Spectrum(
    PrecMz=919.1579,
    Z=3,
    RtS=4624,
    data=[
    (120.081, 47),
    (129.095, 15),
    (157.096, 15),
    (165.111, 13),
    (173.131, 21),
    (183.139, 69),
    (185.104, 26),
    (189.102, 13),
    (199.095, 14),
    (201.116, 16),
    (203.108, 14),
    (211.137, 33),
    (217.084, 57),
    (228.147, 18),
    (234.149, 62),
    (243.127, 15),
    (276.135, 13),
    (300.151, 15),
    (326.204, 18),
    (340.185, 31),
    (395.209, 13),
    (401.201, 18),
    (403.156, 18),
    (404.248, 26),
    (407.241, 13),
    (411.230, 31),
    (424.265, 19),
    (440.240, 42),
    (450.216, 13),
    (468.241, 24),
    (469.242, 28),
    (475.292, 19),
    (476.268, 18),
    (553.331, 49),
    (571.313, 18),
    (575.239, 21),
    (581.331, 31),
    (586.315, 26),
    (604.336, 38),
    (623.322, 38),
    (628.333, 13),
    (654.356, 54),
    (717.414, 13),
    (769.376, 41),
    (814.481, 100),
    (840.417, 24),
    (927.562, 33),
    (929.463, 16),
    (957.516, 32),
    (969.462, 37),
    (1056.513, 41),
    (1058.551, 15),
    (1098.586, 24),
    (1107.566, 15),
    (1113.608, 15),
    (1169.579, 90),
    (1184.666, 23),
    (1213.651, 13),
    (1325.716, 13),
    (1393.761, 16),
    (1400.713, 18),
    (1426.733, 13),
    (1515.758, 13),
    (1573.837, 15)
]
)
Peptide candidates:
1) ISEADTIARPDPSTFQVLPLEAGISK 90%
Formula: C122H199N31O41; Monoisotopic mass: 2754.4440 Da; Precursor error: +2.9 ppm; Share of listed intensity explained: 36%; Protein's organism: Corynebacterium glutamicum; Precursor neutral mass: 2754.452 Da
Marked peaks: 814.481 = y8+ | 1169.579 = b11+ | 234.149 = y2+ | 120.081 = imm. F | 604.336 = y6+ | 927.562 = y9+ | 957.516 = b9+ | 581.331 = int(PLEAGI) | 411.230 = int(PLEA) | 404.248 = y4+ | 586.315 = y6-H2O+ | 173.131 = a2+ | 475.292 = y5+ | 401.201 = b4+ | 165.111 = y3-H2O++ | 717.414 = y7+ | 1213.651 = y23++

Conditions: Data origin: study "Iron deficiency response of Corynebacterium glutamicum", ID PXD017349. The sample was obtained from Corynebacterium glutamicum ATCC 13032. Experimental condition: strain: ATCC 13032; genotype: wild type; material: cells; medium: glucose minimal medium; time: late exponential phase; treatment: regular iron; dose: 36 µM iron. Cleaved with trypsin. MS/MS acquired on TripleTOF 6600.